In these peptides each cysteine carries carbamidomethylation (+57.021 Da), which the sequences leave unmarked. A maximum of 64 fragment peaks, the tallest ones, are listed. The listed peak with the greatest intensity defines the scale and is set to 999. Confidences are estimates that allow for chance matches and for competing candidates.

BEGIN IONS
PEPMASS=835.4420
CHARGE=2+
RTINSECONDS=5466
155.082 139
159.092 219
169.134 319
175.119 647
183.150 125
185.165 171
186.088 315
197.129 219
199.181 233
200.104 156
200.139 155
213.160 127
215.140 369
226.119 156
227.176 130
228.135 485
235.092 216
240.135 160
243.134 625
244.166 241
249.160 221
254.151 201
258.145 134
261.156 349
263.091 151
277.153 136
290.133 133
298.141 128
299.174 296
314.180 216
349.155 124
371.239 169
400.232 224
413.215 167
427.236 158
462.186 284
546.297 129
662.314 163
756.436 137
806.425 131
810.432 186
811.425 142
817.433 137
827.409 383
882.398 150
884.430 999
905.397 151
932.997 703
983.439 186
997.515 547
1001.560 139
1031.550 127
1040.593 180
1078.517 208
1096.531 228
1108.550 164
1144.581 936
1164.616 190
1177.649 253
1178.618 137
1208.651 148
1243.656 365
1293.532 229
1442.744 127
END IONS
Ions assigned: y_1 175.119 | y_6 827.409 | y_7 884.430 | y_8 997.515 | y_9 1144.581 | y_10 1243.656 | y_12 1442.744 | b_2 228.135 | b_3 299.174 | b_4 427.236 | a_2 200.139 | internal NAQV 413.215
Rank 1: INAQVFLGPTYYQR - 0.99
Mods: none | Calculated mass: 1668.8624 Da | Precursor mass error: +4.2 ppm | Backbone bonds with an ion: 8 of 13 | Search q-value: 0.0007 | Residues whose order the peaks leave open: I1-N2, P9-Q13

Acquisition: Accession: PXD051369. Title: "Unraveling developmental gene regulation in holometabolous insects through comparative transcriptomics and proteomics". Origin (species): Bombyx mori. Sample conditions: material: whole animal; time: pupa, day 3 post-pupation; stage: pupa. The digest was prepared with trypsin. Instrument: Orbitrap Exploris 480; fragmentation: HCD.